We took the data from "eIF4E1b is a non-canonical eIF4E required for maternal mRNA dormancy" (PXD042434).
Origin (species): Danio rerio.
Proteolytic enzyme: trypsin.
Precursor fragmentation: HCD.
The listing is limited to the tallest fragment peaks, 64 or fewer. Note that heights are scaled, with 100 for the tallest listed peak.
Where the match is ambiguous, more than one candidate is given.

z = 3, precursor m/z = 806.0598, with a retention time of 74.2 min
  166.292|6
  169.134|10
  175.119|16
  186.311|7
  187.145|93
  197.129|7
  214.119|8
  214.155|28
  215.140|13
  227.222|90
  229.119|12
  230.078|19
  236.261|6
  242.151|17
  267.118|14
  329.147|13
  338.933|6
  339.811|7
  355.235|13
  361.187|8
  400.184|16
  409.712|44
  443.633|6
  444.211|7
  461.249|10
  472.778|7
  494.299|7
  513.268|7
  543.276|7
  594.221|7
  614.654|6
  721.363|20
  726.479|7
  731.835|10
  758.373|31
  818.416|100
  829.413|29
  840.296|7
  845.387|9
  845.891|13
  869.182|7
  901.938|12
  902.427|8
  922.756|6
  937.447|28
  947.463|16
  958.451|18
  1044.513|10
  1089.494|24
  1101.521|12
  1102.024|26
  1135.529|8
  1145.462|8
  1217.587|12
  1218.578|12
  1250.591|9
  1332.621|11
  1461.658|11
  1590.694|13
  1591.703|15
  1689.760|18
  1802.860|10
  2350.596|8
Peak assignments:
mz,ion
175.119,y1
758.373,y6
829.413,y7
958.451,y8
1089.494,y9
1217.587,y10
1332.621,y11
1461.658,y12
1590.694,y13
1689.760,y14
845.387,y14++
1802.860,y15
901.938,y15++
937.447,y16++
1101.521,y19++
215.140,b2
444.211,b4
543.276,b5
197.129,b2-H2O
187.145,a2
329.147,int. DNV
400.184,int. DNVA
845.891,y14++ isotope
1102.024,y19++ isotope
1591.703,y13 isotope
Possible sequences:
#1 TLDNVAIVEEDKMEAPVEEER | 0.99
Modifications: none | Calculated mass: 2415.1475 Da | Mass error: +4.1 ppm | Matched intensity: 45% | Bond coverage: 14 of 20 | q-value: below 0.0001 | Source protein: (E3-independent) E2 ubiquitin-conjugating enzyme UBE2O (LOC100331775, A0AC58JUG1) | Protein's organism: Danio rerio